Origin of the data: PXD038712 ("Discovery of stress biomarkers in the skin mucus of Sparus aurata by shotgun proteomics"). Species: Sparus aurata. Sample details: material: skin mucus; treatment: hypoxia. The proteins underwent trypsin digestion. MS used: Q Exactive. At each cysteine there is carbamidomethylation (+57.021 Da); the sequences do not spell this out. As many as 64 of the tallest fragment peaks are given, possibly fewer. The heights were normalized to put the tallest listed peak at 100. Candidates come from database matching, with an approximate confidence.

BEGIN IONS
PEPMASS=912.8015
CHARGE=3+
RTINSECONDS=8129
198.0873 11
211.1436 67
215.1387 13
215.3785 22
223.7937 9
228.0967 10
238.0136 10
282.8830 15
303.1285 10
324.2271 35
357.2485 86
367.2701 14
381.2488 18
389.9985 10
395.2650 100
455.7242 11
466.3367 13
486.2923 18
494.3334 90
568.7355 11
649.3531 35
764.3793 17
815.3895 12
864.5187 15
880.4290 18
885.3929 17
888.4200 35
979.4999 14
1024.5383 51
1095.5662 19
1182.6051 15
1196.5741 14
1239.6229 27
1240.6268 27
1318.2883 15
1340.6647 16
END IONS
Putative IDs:
  PLIAVPTTAGTGSETTGSAIFDYEPLK, 99%
Modified residues: none
Elemental formula: C123H194N28O42
Calculated monoisotopic mass: 2735.3905 Da
Intensity explained: 73%
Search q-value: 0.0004
From protein: Hydroxyacid-oxoacid transhydrogenase, mitochondrial (ADHFE1, A0A671TVC4)
Protein positions: 212-238
Organism: Sparus aurata
Residues whose order the peaks leave open: P1-L2, P6-A9, G10-T15, I20-F21, P25-K27
Labelled peaks: {"211.1436": "b2", "303.1285": "internal GTGS", "324.2271": "b3", "357.2485": "y3", "367.2701": "a4", "381.2488": "internal IAVP", "395.2650": "b4", "466.3367": "a5", "486.2923": "y4", "494.3334": "b5", "649.3531": "y5", "764.3793": "y6", "864.5187": "b9", "1024.5383": "y8", "1095.5662": "y9", "1182.6051": "y10", "1239.6229": "y11", "1240.6268": "y11 iso1", "1340.6647": "y12"}